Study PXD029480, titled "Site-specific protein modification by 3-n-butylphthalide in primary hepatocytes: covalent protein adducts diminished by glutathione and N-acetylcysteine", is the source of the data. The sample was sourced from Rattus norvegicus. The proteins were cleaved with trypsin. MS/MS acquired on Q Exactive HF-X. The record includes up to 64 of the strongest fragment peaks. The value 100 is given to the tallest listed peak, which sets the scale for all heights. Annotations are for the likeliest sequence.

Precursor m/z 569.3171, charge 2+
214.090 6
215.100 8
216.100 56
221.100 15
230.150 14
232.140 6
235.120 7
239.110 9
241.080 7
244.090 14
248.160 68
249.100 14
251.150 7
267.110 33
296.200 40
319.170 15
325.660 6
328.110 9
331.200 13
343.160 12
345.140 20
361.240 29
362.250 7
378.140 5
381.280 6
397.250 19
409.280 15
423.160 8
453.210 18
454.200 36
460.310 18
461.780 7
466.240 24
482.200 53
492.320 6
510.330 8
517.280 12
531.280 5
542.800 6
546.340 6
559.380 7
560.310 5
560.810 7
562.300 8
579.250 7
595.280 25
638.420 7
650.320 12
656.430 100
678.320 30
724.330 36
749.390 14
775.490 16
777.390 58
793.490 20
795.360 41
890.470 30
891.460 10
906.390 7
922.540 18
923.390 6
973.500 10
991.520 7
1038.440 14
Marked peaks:
216.100 b(2)
230.150 y(2)-H2O
235.120 int HP
248.160 y(2)
249.100 int EH-H2O
267.110 int EH
328.110 b(3)-NH3
345.140 b(3)
361.240 y(3)
397.250 y(7)^2+
409.280 int PVVL
460.310 y(4)
482.200 b(4)
510.330 int PVVLT
517.280 y(9)-NH3^2+
559.380 y(5)
560.310 p-H2O^2+
560.810 p-NH3^2+
579.250 b(5)
638.420 y(6)-H2O
650.320 a(6)
656.430 y(6)
678.320 b(6)
749.390 a(7)
775.490 y(7)-H2O
777.390 b(7)
793.490 y(7)
890.470 b(8)
922.540 y(8)
973.500 b(9)-H2O
991.520 b(9)
Suggested sequence: SQEHPVVLTK
Confidence: almost certain
Chemical formula: C50H84N14O16
Share of listed intensity explained: 62%
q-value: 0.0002
Protein's organism: Rattus norvegicus
Precursor neutral mass: 1136.620 Da